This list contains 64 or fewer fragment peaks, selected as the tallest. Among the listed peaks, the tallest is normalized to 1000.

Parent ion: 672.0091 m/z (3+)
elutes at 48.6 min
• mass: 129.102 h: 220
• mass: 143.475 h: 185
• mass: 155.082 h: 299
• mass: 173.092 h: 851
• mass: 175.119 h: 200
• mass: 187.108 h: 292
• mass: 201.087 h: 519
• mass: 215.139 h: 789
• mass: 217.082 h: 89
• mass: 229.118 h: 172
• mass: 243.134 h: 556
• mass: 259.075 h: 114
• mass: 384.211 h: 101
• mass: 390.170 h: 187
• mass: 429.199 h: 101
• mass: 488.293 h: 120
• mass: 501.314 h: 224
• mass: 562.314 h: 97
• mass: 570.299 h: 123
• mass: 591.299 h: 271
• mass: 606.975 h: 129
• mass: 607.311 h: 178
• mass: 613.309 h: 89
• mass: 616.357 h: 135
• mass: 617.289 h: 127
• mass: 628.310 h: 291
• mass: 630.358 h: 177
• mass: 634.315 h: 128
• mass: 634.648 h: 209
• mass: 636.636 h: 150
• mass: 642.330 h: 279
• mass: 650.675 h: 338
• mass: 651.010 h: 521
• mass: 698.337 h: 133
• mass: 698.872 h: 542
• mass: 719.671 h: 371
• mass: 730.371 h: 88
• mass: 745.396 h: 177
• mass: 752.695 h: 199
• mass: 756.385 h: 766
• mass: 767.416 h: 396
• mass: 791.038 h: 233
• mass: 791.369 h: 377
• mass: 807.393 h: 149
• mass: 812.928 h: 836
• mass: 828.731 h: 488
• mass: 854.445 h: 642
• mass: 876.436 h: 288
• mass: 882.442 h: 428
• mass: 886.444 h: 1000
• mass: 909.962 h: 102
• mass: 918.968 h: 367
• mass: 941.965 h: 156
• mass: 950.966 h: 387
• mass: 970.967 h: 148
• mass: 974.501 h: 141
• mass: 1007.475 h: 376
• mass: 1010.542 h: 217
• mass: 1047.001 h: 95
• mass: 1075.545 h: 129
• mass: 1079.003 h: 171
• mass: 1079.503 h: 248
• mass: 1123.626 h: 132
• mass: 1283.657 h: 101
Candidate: IEM(+15.99)LDLC(+57.02)LKDHEVNIR
Confidence: 0.99
Theoretical neutral mass: 2013.0023 Da
Mass error: +1.6 ppm
Protein: Condensin complex subunit capg-1 (capg-1, G5EFJ4)
Location: 341-356
Observed mass: 2013.005 Da
Order not shown by the fragments: V13-I15
Explained peaks: y1 175.12, y4 501.31, y5 630.36, y6 767.42, y6(2+) 384.21, y7 882.44, y8 1010.54, y9 1123.63, y9(2+) 562.31, y10 1283.66, y10(2+) 642.33, y11(2+) 698.87, y12(2+) 756.39, y13(2+) 812.93, y14(2+) 886.44, y14(3+) 591.30, y15(2+) 950.97, y15(3+) 634.32, b2 243.13, b3 390.17, y14-64(2+) 854.45, y15-64(2+) 918.97, y15-18(2+) 941.97, a2 215.14, prec-64(3+) 650.68, LD internal 229.12, y15(3+) 13C 634.65, prec-64(3+) 13C 651.01

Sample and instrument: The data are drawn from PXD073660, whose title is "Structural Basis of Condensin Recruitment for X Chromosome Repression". The sample comes from Caenorhabditis elegans. Recombinant proteins cross-linked with 0.5 mM BS3, cross-linked bands excised from SDS-PAGE, in-gel trypsin digest; Vanquish Neo with 50 cm µPAC Neo column, 60 min gradient; Orbitrap Ascend DDA, stepped HCD. Proteins were proteolysed with trypsin. MS used: Orbitrap Ascend.